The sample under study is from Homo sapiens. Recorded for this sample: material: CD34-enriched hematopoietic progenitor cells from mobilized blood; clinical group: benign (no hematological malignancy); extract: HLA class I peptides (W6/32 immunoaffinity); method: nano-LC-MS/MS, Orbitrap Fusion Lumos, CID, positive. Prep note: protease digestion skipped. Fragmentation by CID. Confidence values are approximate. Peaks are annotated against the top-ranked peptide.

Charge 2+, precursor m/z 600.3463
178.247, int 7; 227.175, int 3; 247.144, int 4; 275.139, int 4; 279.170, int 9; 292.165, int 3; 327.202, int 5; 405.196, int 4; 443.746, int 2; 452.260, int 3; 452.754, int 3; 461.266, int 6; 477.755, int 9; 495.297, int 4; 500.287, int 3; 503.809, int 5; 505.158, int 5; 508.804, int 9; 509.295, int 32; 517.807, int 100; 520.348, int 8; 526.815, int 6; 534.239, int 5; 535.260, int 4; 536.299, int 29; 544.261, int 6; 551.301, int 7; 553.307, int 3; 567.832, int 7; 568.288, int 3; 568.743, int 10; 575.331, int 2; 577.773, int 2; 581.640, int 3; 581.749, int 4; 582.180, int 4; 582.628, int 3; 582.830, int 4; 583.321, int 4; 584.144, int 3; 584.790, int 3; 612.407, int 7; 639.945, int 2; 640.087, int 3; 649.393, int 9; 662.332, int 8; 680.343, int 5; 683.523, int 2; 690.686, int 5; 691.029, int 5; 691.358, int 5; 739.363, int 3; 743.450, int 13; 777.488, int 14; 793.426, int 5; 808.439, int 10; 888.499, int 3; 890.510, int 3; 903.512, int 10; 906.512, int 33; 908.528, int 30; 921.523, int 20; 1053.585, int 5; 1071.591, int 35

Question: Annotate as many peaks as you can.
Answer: 275.139 b2-NH3, 279.170 y2, 292.165 b2, 405.196 b3-H2O, 452.260 b8-H2O++, 452.754 b8-NH3++, 461.266 b8++, 508.804 b9-H2O++, 509.295 b9-NH3++, 517.807 b9++, 536.299 y9++, 777.488 y7, 793.426 b7, 890.510 y8-H2O, 903.512 b8-H2O, 908.528 y8, 921.523 b8, 1053.585 y9-H2O, 1071.591 y9

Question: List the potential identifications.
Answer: KYMTAVVKLF (firm)

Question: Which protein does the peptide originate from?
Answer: Cytochrome b-245 light chain (CYBA, P13498), residues 71 to 80.

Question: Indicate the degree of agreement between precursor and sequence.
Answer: We calculate m/z 600.3465, so the error is -0.3 ppm.

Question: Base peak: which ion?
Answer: It is b9++ at m/z 517.807: the first 9 residues (KYMTAVVKL), charge 2+.

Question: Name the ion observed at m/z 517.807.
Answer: m/z 517.807, ion b9++, the first 9 residues (KYMTAVVKL), charge 2+.